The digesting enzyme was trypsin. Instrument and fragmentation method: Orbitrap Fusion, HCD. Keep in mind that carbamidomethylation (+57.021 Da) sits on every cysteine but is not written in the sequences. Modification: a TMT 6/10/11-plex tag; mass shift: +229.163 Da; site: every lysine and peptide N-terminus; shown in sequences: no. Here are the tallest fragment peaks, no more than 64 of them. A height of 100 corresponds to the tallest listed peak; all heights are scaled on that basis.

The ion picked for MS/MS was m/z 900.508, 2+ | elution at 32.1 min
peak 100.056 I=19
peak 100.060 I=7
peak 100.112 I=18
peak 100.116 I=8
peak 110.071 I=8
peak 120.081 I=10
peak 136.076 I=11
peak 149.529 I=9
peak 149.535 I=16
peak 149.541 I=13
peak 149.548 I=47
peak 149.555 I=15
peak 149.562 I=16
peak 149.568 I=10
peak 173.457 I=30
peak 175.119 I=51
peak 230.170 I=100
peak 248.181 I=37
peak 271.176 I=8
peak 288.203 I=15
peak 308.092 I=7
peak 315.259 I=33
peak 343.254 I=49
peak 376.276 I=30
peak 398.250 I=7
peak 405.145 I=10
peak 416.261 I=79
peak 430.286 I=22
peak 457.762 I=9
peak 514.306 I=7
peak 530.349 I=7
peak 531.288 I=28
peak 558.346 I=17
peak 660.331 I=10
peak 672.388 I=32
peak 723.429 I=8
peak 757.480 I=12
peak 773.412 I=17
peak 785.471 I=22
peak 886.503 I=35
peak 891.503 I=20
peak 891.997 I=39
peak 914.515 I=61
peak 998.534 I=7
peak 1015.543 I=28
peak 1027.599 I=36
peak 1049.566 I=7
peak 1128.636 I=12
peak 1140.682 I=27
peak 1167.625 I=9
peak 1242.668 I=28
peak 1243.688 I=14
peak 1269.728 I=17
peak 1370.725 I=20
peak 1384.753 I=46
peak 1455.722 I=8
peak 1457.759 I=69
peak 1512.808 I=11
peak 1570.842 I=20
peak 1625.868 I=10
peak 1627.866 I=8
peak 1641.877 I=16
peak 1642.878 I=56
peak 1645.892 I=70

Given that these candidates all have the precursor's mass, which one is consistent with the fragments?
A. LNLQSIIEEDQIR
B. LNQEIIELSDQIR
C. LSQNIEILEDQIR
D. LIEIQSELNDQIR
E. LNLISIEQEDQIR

Candidate C: LSQNIEILEDQIR. Match counts for b and y ions: 14 for A, 10 for B, 22 for C, 10 for D and 12 for E.

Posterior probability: 0.99
Interpreted peaks: [(175.119, "y1"), (288.203, "y2"), (416.261, "y3"), (531.288, "y4"), (660.331, "y5"), (773.412, "y6"), (886.503, "y7"), (1015.543, "y8"), (1242.668, "y10"), (1370.725, "y11"), (1457.759, "y12"), (343.254, "b1"), (430.286, "b2"), (558.346, "b3"), (672.388, "b4"), (785.471, "b5"), (914.515, "b6"), (1027.599, "b7"), (1140.682, "b8"), (1269.728, "b9"), (1384.753, "b10"), (1512.808, "b11"), (271.176, "y2-NH3"), (398.250, "y3-H2O"), (315.259, "a1"), (530.349, "a3"), (757.480, "a5"), (891.503, "parent-H2O++"), (891.997, "parent-NH3++"), (230.170, "tag ion")]